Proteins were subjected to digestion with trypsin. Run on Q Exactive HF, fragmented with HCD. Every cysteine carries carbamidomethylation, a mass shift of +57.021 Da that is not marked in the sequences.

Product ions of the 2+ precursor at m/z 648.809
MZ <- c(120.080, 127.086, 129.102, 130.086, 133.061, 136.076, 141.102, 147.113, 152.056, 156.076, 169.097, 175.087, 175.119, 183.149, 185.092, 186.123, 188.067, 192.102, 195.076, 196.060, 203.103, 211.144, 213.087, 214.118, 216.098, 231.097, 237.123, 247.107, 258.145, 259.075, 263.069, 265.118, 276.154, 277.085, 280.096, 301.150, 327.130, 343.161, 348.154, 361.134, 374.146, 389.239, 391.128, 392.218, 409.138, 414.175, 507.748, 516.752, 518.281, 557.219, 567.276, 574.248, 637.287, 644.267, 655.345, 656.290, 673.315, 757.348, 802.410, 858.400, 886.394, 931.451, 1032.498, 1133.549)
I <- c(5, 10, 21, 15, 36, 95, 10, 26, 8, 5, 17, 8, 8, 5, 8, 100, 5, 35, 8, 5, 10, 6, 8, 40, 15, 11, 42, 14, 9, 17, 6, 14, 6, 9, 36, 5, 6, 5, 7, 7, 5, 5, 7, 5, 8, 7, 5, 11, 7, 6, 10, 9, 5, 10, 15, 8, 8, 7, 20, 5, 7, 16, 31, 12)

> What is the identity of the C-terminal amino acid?
Lysine, i.e. K.

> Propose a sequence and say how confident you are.
* YTTEFHELEK (secure)

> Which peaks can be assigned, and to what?
120.080 imm F; 129.102 y1-H2O; 130.086 y1-NH3; 136.076 imm Y; 147.113 y1; 237.123 a2; 247.107 b2-H2O; 258.145 y2-H2O; 265.118 b2; 276.154 y2; 348.154 b3-H2O; 389.239 y3; 414.175 internal-EFH; 507.748 y8-H2O++; 516.752 y8++; 518.281 y4; 567.276 y9++; 655.345 y5; 802.410 y6; 931.451 y7; 1032.498 y8; 1133.549 y9

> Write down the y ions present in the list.
y1, y2, y3, y4, y5, y6, y7, y8 and y9.

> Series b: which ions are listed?
b2.

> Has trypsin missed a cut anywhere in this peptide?
Count: 0.

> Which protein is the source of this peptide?
Wee1-like protein kinase (WEE1, P30291), residues 295 to 304.